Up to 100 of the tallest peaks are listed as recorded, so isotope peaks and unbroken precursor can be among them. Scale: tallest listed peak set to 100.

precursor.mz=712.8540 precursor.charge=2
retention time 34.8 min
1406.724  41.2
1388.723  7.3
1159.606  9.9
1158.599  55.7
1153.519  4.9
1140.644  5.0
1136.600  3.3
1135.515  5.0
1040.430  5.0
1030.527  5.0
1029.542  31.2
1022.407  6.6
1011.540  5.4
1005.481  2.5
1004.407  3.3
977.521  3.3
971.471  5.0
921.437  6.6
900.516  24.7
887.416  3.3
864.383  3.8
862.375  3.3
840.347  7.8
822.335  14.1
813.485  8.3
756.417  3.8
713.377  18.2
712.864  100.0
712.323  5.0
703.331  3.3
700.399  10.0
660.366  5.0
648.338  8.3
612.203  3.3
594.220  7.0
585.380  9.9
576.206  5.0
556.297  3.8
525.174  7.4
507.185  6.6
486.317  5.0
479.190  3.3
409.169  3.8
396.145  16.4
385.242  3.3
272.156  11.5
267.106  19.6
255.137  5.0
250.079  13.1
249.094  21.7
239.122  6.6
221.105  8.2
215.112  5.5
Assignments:
- 585.380: y5
- 700.399: y6 +D
- 813.485: y7 +L
- 900.516: y8 +S
- 1029.542: y9 +E
- 1158.599: y10 +E
- 648.338: y11²⁺ +H
- 267.106: b2 +EH
- 396.145: b3 +E
- 840.347: b7
- 1153.519: b10 +VTI
- 1011.540: y9-H2O
- 249.094: b2-H2O
- 507.185: b4-H2O
- 594.220: b5-H2O
- 822.335: b7-H2O
- 1135.515: b10-H2O
- 1159.606: y10 isotope
What it could be:
1) EHEESLDVTIPR, secure, 99%
Modified residues: none
Molecular formula: C60H97N17O23
Intensity explained: 45%
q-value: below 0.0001
Precursor neutral mass: 1423.693 Da

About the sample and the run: Biological source: Mus musculus. The digest was prepared with trypsin. Acquisition was done on TripleTOF 5600.